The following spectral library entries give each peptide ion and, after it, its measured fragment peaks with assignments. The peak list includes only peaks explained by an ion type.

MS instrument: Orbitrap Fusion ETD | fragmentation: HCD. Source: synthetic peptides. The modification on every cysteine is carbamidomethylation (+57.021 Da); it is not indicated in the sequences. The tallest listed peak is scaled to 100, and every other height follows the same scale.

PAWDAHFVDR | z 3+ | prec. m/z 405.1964
110.071(47) immonium H
120.081(26) immonium F
141.102(45) a2
159.091(31) immonium W
169.097(25) b2
175.119(46) y1
181.108(2) AH-CO internal
209.103(14) AH internal
230.130(15) AW-CO internal
258.123(12) AW internal
273.118(9) y2-NH3
285.133(7) HF internal
290.146(11) y2
302.113(10) WD internal
324.130(4) DAH internal
337.174(43) y5 2+
339.655(2) b6 2+
372.693(22) y6 2+
373.149(13) AWD internal
389.213(36) y3
430.206(22) y7 2+
470.202(12) b4
513.246(6) a5
514.735(24) y8-NH3 2+
523.244(25) y8 2+
536.282(100) y4
541.239(7) b5
558.763(27) y9 2+
673.341(34) y5
744.375(28) y6
859.405(56) y7
Conf.: 0.99

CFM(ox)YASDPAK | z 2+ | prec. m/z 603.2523
129.102(20) y1-H2O
130.086(11) y1-NH3
133.043(14) a1
136.075(5) immonium Y
147.113(26) y1
159.077(7) AS internal
169.097(6) PA internal
218.150(10) y2
280.111(86) a2
297.192(5) y3-H2O
308.106(31) b2
315.202(100) y3
391.143(17) b3-CH4SO
430.231(6) y4
455.141(34) b3
517.261(22) y5
571.245(13) precursor-CH4SO 2+
588.299(40) y6
594.246(6) precursor-H2O 2+
618.205(6) b4
689.239(6) b5
751.361(63) y7
827.301(8) b7-CH4SO
834.399(33) y8-CH4SO
873.294(6) b7-H2O
898.396(44) y8
1045.467(6) y9
Conf.: 0.99

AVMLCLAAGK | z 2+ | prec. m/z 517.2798
104.053(19) immonium M
129.102(15) y1-H2O
130.086(6) y1-NH3
133.042(3) immonium C(cam)
143.118(75) a2
147.113(13) y1
157.133(5) LA-CO internal
171.113(40) b2
185.128(3) LA internal
204.133(8) y2
217.137(26) ML-CO internal
245.131(7) ML internal
274.122(3) LC internal
275.170(12) y3
302.153(16) b3
345.160(5) CLA internal
346.209(13) y4
405.164(5) MLC internal
416.195(3) CLAA internal
432.227(17) y8 2+
459.295(12) y5
619.323(65) y6
732.406(61) y7
863.448(100) y8
Conf.: 0.99

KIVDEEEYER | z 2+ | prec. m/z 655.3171
175.117(15) y1
214.190(4) a2
242.186(5) b2
313.258(3) a3
323.242(3) b3-H2O
341.251(4) b3
456.277(4) b4
467.217(4) y3
596.265(4) y4
646.289(13) precursor-H2O 2+
646.804(4) precursor-NH3 2+
725.298(5) y5
854.349(26) y6
969.378(39) y7
1068.447(100) y8
1181.538(33) y9
1182.522(5) y9 13C
Conf.: 0.99

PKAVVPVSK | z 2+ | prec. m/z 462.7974
129.102(80) y1-H2O
130.086(4) y1-NH3
147.113(9) y1
169.133(2) VP-CO internal
171.113(2) AV internal
197.128(4) VP internal
216.134(6) y2-H2O
226.155(38) b2
234.145(23) y2
270.180(2) AVV internal
279.181(2) b3-H2O
284.160(4) PVS internal
296.694(3) b6 2+
297.192(13) b3
367.235(2) AVVP internal
368.268(2) a4
396.261(6) b4
398.275(4) KAVV internal
405.759(8) y8-NH3 2+
412.257(4) y4-H2O
414.271(36) y8 2+
430.265(74) y4
453.791(3) precursor-H2O 2+
467.334(4) a5
495.329(13) b5
529.334(17) y5
592.382(3) b6
628.402(20) y6
663.451(2) a7
681.435(2) y7-H2O
691.449(7) b7
699.439(100) y7
778.486(3) b8
827.536(17) y8
Conf.: 0.99